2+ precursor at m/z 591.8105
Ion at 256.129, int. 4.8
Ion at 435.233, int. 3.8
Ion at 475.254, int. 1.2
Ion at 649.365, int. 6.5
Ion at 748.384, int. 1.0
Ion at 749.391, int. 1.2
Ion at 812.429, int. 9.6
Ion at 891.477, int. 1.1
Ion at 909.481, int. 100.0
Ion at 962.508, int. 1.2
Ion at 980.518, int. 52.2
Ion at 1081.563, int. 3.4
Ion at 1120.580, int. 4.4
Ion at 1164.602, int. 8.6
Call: TTAPYK[hydroxyisobutyryl]YPR
Posterior probability: 90%
Calculated monoisotopic mass: 1181.6081 Da
Precursor error: -1.4 ppm
Backbone bonds with an ion: 6 of 8
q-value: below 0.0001
From protein: Acyl-coenzyme A synthetase ACSM3, mitochondrial (Acsm3, Q3UNX5)
Protein positions: 543-551
Organism: Mus musculus
Measured neutral mass: 1181.606 Da
Peak identities: y3 at 435.233, y4 at 649.365, y5 at 812.429, y6 at 909.481, y7 at 980.518, y8 at 1081.563, b6 at 748.384, b3-H2O at 256.129, internal PYK[hydroxyisobutyryl] at 475.254

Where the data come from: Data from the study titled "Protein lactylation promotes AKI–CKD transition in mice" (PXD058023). The sample originates from Mus musculus. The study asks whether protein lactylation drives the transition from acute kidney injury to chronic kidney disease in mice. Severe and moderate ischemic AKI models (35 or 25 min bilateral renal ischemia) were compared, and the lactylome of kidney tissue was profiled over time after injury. Sample details: material: kidney. Enzyme used for proteolysis: trypsin. MS/MS acquired on timsTOF Pro. The peak lists were processed by MaxQuant, which moves fragments of known charge to their 1+ m/z.